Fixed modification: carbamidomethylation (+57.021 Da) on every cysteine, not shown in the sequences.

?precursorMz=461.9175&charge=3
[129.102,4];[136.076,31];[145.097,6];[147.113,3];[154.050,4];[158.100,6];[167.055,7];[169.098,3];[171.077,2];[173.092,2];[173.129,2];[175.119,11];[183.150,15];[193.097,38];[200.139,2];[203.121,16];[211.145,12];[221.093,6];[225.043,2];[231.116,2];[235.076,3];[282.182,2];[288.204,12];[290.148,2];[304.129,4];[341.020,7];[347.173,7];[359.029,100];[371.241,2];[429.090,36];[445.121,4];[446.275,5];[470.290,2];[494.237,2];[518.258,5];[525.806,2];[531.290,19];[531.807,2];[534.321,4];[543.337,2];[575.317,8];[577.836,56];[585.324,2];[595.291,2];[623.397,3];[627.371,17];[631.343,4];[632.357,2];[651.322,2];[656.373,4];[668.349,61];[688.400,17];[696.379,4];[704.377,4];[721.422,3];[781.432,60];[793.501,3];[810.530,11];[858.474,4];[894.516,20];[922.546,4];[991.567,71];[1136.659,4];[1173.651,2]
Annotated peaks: y1 at 175.119, y2 at 288.204, y4 at 531.290, y5 at 668.349, y6 at 781.432, y7 at 894.516, y8 at 991.567, y9++ at 531.807, b2 at 221.093, y5-NH3 at 651.322, b3-H2O at 304.129, a2 at 193.097, internal-TA-CO at 145.097, internal-AP at 169.098, internal-TA at 173.092, internal-PI-CO at 183.150, internal-PI at 211.145, internal-API at 282.182, internal-IHNE at 494.237, internal-PIIHNE at 704.377, immonium Y at 136.076
Call: GYTAPIIHNEIR 0.99
Calculated monoisotopic mass: 1382.7306 Da; Intensity explained: 50%; Bonds covered: 9 of 11; Order taken from the database: G1-Y2, N9-E10

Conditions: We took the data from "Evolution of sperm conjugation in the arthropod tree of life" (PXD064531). The sample: organism: Cuerna striata; material: spermatostyles (pooled from several males); extract: SDS-PAGE gel slice, in-gel tryptic digest; fraction: gel slice 2. The enzyme used for digestion was trypsin. Spectra were acquired on Orbitrap Fusion Lumos.